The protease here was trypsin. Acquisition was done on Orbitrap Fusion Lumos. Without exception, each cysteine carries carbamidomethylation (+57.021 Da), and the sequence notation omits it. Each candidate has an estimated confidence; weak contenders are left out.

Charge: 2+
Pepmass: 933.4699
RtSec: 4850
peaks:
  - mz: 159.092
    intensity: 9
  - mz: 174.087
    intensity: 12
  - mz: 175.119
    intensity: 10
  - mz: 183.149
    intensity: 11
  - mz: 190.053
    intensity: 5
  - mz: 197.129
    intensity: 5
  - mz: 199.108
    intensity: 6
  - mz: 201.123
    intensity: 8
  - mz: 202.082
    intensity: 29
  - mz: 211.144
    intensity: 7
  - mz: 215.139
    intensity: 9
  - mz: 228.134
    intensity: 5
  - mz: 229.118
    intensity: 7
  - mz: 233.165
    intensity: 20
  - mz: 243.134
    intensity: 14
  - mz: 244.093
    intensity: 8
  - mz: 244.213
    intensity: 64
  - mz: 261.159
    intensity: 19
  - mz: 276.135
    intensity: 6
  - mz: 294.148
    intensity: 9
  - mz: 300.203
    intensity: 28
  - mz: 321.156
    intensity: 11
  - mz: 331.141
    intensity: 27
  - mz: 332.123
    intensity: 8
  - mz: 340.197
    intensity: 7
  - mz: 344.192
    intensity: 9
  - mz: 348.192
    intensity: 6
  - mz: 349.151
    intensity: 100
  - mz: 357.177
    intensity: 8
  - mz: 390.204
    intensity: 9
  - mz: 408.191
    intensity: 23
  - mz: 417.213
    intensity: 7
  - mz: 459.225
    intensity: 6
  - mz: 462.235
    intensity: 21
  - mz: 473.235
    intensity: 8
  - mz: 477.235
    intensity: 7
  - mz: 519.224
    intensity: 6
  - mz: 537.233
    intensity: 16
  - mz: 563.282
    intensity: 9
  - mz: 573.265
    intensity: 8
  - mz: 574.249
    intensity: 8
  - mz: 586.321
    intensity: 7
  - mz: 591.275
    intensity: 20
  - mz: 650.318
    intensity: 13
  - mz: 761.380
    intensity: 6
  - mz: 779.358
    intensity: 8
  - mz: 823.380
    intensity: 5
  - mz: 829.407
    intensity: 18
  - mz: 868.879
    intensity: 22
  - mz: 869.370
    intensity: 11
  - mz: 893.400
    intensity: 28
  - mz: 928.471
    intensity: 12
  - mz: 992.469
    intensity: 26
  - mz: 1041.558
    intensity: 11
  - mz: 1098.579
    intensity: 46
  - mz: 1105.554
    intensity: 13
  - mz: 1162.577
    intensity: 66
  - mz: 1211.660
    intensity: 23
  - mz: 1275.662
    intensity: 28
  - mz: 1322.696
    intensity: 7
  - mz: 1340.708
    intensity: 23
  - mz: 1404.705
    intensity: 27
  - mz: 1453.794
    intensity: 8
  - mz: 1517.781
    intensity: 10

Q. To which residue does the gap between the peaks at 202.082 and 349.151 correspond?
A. The gap comes to 147.069. The residue that fits is phenylalanine (F), residue mass 147.068.

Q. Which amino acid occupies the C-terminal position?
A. Lysine, written K.

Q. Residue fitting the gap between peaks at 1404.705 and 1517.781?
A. The observed gap, 113.076, agrees with the residue mass of leucine or isoleucine (L/I), 113.084.

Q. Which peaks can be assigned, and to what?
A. 294.15 is y2 +M(+15.99)K; 408.19 is y3 +N; 537.23 is y4 +E; 650.32 is y5 +L; 779.36 is y6 +E; 893.40 is y7 +N; 992.47 is y8 +V; 1105.55 is y9 +L; 1162.58 is y10 +G; 1275.66 is y11 +I; 1404.71 is y12 +E; 1517.78 is y13 +I; 202.08 is b2 +NS; 349.15 is b3 +F; 462.24 is b4 +I; 591.28 is b5 +E; 761.38 is b7 +IG; 276.14 is y2-18; 344.19 is y3-64; 473.24 is y4-64; 519.22 is y4-18; 586.32 is y5-64; 829.41 is y7-64; 928.47 is y8-64; 1041.56 is y9-64; 1098.58 is y10-64; 1211.66 is y11-64; 1340.71 is y12-64; 1453.79 is y13-64; 331.14 is b3-18; 332.12 is b3-17; 573.27 is b5-18; 574.25 is b5-17; 174.09 is a2; 321.16 is a3; 563.28 is a5; 215.14 is int. IE-28; 233.17 is int. FI-28; 243.13 is int. IE; 244.09 is int. NE; 261.16 is int. FI; 348.19 is int. SFI; 357.18 is int. NEL; 390.20 is int. FIE; 477.24 is int. SFIE

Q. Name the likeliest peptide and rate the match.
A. NSFIEIGLVNELENM(+15.99)K
P(correct): 99%

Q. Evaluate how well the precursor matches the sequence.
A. Calculation gives m/z 933.4693, hence an error of +0.6 ppm.